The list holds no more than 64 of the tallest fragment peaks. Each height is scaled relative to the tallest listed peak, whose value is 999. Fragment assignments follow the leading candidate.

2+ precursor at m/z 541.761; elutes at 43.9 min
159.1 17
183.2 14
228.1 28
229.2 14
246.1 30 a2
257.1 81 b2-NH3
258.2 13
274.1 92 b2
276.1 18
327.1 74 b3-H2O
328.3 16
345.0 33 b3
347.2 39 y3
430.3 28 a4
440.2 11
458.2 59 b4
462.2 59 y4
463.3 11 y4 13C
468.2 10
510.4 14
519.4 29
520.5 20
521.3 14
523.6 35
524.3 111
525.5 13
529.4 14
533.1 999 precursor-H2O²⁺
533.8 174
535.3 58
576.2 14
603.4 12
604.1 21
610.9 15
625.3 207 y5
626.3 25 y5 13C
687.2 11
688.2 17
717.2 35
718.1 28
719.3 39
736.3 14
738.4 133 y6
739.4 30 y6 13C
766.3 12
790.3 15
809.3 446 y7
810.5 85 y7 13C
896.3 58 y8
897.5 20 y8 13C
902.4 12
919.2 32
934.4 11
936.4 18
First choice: WSALYDAEK (confident)
Modifications: none; Chemical formula: C50H71N11O16; Theoretical neutral mass: 1081.5080 Da; Bond coverage: 6 of 8; Protein match: Oligopeptide transport system substrate-binding protein (SAMN02745229_03056, A0A1M6B0Y4); Residues: 513-521; Species: Butyrivibrio fibrisolvens; Residues whose order the peaks leave open: A7-K9

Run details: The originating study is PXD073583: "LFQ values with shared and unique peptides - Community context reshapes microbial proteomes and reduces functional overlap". Conditions of this sample: medium: YCFA medium. Digestion protease: trypsin. These are CID spectra. The fragment scans are low resolution (about ±0.5 m/z).